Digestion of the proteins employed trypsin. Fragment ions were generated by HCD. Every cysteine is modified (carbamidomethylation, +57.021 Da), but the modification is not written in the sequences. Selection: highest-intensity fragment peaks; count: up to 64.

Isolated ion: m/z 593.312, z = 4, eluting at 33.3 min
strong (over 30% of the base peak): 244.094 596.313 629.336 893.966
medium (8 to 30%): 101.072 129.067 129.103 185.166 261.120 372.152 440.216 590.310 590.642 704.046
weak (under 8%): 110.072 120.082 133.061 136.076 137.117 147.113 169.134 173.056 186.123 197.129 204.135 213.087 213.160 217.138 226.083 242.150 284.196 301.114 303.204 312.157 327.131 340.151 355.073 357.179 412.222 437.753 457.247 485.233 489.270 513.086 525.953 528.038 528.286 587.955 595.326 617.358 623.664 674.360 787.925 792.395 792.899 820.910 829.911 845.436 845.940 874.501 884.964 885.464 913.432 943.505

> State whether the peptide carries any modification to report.
No, nothing to report.

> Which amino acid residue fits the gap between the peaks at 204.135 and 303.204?
A residue mass of 99.068, that of valine (V), matches the observed gap of 99.069.

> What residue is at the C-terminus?
K = lysine.

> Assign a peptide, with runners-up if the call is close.
1) AGDQLVPDNLKETDKEKGEVGK | confident

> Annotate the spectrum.
101.072	a2
129.067	b2
129.103	y1-H2O
147.113	y1
169.134	int(VP-CO)
173.056	int(GD)
185.166	int(LV-CO)
186.123	y2-H2O
197.129	int(VP)
204.135	y2
213.087	int(PD)
213.160	int(LV)
226.083	b3-H2O
242.150	int(QL)
244.094	b3
301.114	int(GDQ)
303.204	y3
312.157	int(VPD)
327.131	int(PDN)
357.179	int(DQL)
372.152	b4
437.753	y8^2+
440.216	int(PDNL)
485.233	b5
489.270	y5
596.313	y16^3+
617.358	y6
629.336	y17^3+
674.360	y12^2+
787.925	y14^2+
845.436	y15^2+
845.940	y15^2+ isotope
874.501	y8
884.964	y16-H2O^2+
885.464	y16-H2O^2+ isotope
893.966	y16^2+
943.505	y17^2+

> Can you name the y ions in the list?
y1, y2, y3, y5, y6, y8, y12, y14, y15, y16 and y17.